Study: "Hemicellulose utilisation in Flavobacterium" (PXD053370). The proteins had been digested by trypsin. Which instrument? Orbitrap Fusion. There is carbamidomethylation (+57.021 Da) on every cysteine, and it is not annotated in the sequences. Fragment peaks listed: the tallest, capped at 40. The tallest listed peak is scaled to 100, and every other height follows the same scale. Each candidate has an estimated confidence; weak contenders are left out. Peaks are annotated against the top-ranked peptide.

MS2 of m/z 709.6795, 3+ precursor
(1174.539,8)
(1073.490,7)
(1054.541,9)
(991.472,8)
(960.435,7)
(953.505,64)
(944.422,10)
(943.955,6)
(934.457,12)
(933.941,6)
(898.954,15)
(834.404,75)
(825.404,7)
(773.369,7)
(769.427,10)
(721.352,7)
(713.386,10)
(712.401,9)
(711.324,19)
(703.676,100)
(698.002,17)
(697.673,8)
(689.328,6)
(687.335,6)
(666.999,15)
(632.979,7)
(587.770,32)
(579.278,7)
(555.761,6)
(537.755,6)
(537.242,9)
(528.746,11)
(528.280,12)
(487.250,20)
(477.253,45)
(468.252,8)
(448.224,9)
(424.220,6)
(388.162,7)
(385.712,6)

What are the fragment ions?
487.250 (y4); 712.401 (y6); 769.427 (y7); 953.505 (y9); 477.253 (y9++); 1054.541 (y10); 721.352 (y13++); 834.404 (y15++); 773.369 (b7); 1073.490 (b9); 537.242 (b9++); 1174.539 (b10); 587.770 (b10++); 933.941 (b17++); 468.252 (y9-H2O++); 825.404 (y15-H2O++); 528.746 (b9-NH3++); 703.676 (precursor-H2O+++); 388.162 (internal-SWN)

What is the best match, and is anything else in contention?
ETTKPESWNTPSGPKPENK (99%)

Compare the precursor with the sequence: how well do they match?
The calculated m/z comes out at 709.6833, for an error of -5.3 ppm.

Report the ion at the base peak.
The ion precursor-H2O+++ accounts for m/z 703.676: the whole peptide after loss of water.

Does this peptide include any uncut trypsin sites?
There are none.

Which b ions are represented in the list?
b7, b9, b10 and b17.